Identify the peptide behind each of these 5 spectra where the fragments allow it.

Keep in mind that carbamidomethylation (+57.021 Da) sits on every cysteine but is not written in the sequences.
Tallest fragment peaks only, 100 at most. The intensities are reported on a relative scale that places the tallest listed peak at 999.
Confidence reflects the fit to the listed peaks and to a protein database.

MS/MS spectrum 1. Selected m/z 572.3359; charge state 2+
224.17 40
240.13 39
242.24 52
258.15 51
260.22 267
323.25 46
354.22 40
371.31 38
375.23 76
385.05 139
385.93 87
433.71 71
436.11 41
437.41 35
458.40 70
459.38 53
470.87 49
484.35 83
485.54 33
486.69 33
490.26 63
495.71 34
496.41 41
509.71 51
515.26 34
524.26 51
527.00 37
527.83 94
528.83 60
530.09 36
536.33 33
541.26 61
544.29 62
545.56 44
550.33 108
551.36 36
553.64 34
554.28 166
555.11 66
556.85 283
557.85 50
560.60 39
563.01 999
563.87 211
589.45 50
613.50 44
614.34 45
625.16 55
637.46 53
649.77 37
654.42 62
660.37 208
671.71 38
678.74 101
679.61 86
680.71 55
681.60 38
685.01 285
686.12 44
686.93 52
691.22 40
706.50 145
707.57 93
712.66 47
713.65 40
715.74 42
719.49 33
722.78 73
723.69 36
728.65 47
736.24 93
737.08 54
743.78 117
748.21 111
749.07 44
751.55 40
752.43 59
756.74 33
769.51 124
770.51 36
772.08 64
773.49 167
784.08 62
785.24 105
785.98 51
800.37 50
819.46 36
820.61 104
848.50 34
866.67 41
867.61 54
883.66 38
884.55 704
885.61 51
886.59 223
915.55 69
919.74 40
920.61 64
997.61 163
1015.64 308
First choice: KELLGLDDLK - 99%
Mods: none
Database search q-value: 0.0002
From protein: Oligopeptidase F (NWMN_0870, A0A0H3KBV6)
Residues the ladder does not order: G5-L6
Matched peaks: 563.01 -> precursor-18^2+, 884.55 -> b8, 1015.64 -> y9, 260.22 -> y2, 886.59 -> y8, 660.37 -> y6, 773.49 -> y7, 997.61 -> b9, 769.51 -> b7, 484.35 -> b4, 375.23 -> y3, 490.26 -> y4, 654.42 -> b6, 752.43 -> b7-17, 637.46 -> b6-17, 242.24 -> y2-18, 258.15 -> b2, 885.61 -> b8 iso1, 751.55 -> b7-18, 354.22 -> b3-17, 240.13 -> b2-18, 371.31 -> b3, 770.51 -> b7 iso1, 485.54 -> b4 iso1

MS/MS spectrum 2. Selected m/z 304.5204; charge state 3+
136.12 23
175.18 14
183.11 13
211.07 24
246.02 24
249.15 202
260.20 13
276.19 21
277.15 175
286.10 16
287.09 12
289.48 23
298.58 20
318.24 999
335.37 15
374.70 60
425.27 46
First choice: YLPLLHR - 98%
Mods: none
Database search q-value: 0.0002
From protein: Oligopeptidase F (NWMN_0870, A0A0H3KBV6)
Residues the ladder does not order: P3-L4, L5-R7
Matched peaks: 318.24 -> y5^2+, 249.15 -> a2, 277.15 -> b2, 374.70 -> y6^2+, 425.27 -> y3

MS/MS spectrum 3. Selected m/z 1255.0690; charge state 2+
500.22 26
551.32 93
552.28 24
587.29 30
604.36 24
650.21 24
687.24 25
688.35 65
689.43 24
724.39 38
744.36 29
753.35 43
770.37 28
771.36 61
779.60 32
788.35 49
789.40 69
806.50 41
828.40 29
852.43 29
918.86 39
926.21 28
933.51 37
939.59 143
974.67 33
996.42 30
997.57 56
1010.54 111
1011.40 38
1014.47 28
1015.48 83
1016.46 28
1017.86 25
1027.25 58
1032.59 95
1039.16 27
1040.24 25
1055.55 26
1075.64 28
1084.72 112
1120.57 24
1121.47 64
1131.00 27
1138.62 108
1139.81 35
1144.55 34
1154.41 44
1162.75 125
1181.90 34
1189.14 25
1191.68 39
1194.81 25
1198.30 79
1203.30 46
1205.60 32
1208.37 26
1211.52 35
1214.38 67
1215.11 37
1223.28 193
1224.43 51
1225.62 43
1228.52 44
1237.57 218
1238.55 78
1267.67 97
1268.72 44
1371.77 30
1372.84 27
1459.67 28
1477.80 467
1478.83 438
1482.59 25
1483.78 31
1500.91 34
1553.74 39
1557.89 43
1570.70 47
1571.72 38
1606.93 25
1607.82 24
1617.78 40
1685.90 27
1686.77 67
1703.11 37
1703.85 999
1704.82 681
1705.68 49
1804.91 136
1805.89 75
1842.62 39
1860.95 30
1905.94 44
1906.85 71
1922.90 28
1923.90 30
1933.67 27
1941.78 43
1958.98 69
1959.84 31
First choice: NAGVDM(+15.99)TTPEPIEQACEVFEQK - 99%
Mods: oxidation on M6
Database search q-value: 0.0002
From protein: Oligopeptidase F (NWMN_0870, A0A0H3KBV6)
Residues the ladder does not order: N1-A2, G3-V4, D5-M6, P11-I12, E17-V18, F19-K22
Matched peaks: 1703.85 -> y14, 1704.82 -> y14 iso1, 1477.80 -> y12, 1478.83 -> y12 iso1, 939.59 -> y7, 1804.91 -> y15, 1162.75 -> y20^2+, 1084.72 -> y18^2+, 1010.54 -> y8, 1138.62 -> y9, 1267.67 -> y10, 1032.59 -> b10, 551.32 -> y4, 1015.48 -> b10-17, 1805.89 -> y15 iso1, 789.40 -> b8-17, 1958.98 -> b18, 688.35 -> b7-17, 788.35 -> b8-18, 1570.70 -> b15, 1268.72 -> y10 iso1, 1905.94 -> y16, 806.50 -> b8, 1553.74 -> b15-17, 1571.72 -> b15 iso1, 1011.40 -> y8 iso1, 1139.81 -> y9 iso1, 779.60 -> y6, 1959.84 -> b18 iso1, 587.29 -> b6-17, 1371.77 -> b13, 1014.47 -> b10-18, 1016.46 -> b10-17 iso1, 1372.84 -> b13 iso1, 1685.90 -> y14-18, 1606.93 -> y13, 689.43 -> b7-17 iso1, 1607.82 -> y13 iso1, 552.28 -> y4 iso1, 1120.57 -> y9-18, 604.36 -> b6

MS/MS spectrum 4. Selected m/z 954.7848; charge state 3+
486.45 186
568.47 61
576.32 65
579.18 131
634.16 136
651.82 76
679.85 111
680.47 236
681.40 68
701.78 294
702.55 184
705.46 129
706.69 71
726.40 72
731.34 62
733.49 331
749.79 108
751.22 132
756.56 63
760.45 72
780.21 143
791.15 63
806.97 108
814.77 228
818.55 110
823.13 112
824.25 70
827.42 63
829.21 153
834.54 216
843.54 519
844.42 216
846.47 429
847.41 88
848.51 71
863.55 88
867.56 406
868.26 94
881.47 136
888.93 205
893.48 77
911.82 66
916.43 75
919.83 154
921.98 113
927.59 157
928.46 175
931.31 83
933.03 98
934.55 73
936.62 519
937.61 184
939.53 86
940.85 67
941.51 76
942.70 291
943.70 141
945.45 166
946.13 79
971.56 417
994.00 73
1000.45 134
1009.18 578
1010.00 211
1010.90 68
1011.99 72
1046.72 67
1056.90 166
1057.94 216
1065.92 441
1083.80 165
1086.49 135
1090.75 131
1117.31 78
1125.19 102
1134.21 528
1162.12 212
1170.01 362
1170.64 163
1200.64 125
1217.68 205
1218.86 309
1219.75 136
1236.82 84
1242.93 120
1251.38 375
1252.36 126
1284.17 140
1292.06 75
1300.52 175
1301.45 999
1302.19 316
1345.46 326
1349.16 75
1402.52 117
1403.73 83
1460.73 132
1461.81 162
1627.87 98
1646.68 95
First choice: VYVYAHLKQDQDTTNDKYTGMESR - 99%
Mods: none
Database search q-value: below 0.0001
From protein: Oligopeptidase F (NWMN_0870, A0A0H3KBV6)
Residues the ladder does not order: K8-D10, Q11-D12, G20-M21, E22-R24
Matched peaks: 1301.45 -> b22^2+ or y11, 1009.18 -> y17^2+, 1134.21 -> y19^2+, 843.54 -> y7, 1065.92 -> y18^2+, 846.47 -> b7, 971.56 -> y8, 867.56 -> y22^3+, 1251.38 -> y21^2+, 1170.01 -> y20^2+, 733.49 -> b6, 701.78 -> y12^2+, 680.47 -> y6, 844.42 -> y7 iso1, 888.93 -> b15^2+, 1217.68 -> b10, 486.45 -> y8^2+, 1086.49 -> y9, 1460.73 -> b12, 579.18 -> y5, 1200.64 -> y10, 1402.52 -> y12, 921.98 -> y23^3+, 818.55 -> a7, 847.41 -> b7 iso1, 1236.82 -> b21^2+, 681.40 -> y6 iso1, 568.47 -> a5

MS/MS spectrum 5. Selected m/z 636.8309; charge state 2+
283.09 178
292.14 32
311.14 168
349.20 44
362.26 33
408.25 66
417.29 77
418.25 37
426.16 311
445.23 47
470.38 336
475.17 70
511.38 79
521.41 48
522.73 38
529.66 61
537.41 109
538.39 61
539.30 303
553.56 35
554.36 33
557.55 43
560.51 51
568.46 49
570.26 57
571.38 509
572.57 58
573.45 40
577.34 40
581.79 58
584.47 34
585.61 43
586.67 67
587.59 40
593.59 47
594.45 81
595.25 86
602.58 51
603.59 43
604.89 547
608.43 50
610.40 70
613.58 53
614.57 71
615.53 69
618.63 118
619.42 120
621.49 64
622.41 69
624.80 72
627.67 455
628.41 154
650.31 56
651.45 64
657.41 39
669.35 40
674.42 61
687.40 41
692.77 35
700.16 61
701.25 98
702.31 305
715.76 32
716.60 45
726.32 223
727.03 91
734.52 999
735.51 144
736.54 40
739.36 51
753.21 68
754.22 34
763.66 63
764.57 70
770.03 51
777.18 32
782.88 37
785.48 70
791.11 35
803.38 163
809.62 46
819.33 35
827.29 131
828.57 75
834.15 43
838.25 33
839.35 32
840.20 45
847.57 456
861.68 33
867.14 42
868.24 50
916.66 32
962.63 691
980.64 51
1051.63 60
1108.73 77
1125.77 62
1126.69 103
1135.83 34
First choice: M(+15.99)YDLYTPLIK - 50% or M(+15.99)YDIYTPLIK - 50%
These differ only by I and L, which have the same mass.
Matched peaks for the leading candidate: 734.52 -> y6, 962.63 -> y8, 571.38 -> y5, 847.57 -> y7, 627.67 -> precursor-18^2+, 470.38 -> y4, 426.16 -> b3, 702.31 -> b5, 539.30 -> b4, 283.09 -> a2, 311.14 -> b2, 803.38 -> b6, 735.51 -> y6 iso1, 1126.69 -> b9, 408.25 -> b3-18, 572.57 -> y5 iso1

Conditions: The specimen is from Staphylococcus aureus subsp. aureus str. Newman. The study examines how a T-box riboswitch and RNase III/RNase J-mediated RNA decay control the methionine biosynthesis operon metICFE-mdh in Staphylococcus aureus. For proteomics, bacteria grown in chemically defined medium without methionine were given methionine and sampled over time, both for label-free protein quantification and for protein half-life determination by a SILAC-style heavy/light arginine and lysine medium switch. Conditions of this sample: strain: Newman; material: cells; medium: chemically defined medium without methionine; treatment: methionine addition after methionine deprivation; dose: 10 mM methionine; time: 60 min after methionine addition; method: Orbitrap Elite, label-free. Protease used: trypsin. Fragmented by CID. Fragment masses are of low resolution, good to about 0.5 m/z.